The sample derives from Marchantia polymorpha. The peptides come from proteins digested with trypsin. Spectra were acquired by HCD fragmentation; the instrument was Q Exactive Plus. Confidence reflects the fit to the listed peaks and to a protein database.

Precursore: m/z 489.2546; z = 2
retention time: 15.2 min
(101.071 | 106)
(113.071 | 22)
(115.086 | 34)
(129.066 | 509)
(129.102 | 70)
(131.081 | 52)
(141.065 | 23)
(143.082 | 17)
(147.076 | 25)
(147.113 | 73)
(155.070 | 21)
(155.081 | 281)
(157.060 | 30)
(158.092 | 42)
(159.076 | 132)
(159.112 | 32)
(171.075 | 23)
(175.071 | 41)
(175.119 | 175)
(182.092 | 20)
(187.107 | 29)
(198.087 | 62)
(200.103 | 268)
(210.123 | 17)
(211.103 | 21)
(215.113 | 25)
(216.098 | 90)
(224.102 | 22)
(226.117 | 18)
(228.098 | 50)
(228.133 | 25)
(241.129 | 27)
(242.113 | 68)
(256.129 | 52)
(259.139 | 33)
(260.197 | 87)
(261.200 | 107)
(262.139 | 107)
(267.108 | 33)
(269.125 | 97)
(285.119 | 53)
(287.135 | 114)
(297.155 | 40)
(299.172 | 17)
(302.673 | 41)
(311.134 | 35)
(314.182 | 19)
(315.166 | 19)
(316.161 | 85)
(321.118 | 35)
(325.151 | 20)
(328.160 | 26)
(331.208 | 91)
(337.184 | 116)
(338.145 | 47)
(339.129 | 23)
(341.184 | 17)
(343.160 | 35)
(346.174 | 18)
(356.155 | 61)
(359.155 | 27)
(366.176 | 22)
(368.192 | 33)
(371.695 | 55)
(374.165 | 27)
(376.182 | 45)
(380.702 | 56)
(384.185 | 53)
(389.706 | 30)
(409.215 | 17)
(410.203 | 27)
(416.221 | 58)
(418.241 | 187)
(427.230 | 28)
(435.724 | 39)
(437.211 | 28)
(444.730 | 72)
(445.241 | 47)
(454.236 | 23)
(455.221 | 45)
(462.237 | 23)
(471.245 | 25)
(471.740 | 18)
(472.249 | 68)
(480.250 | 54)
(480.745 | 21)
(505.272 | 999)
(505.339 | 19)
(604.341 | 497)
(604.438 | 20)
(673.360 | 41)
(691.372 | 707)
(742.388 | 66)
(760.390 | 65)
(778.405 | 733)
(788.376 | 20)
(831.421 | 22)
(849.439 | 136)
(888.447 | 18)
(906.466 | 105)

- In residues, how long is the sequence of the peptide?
  11 residues long.

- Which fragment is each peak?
  505.272 y5
778.405 y8
691.372 y7
129.066 b2
604.341 y6
200.103 b3
418.241 y4
175.119 y1
849.439 y9
159.076 int. AS
337.184 y7-H2O(2+)
287.135 b4
101.071 a2
906.466 y10
269.125 b4-H2O
331.208 y3
216.098 int. GAS
444.730 y10-H2O(2+)
760.390 y8-H2O
198.087 int. GAS-H2O
356.155 b5-H2O
416.221 y9-H2O(2+)
380.702 y8-H2O(2+)
480.250 prec-H2O(2+)
131.081 int. AS-CO
455.221 b6-H2O
158.092 y1-NH3
175.071 int. SS
302.673 y6(2+)
673.360 y7-H2O
259.139 a4
159.112 int. SV-CO
157.060 int. SS-H2O
389.706 y8(2+)
187.107 int. SV
374.165 b5
147.076 int. SS-CO
141.065 int. AS-H2O
480.745 prec-NH3(2+)
182.092 b3-H2O
314.182 y3-NH3
888.447 y10-H2O
346.174 a5

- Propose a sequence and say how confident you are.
  * AGASSVSSGVR (prob. 99%)

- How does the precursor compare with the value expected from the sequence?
  Calculated m/z: 489.2542; error: +0.9 ppm.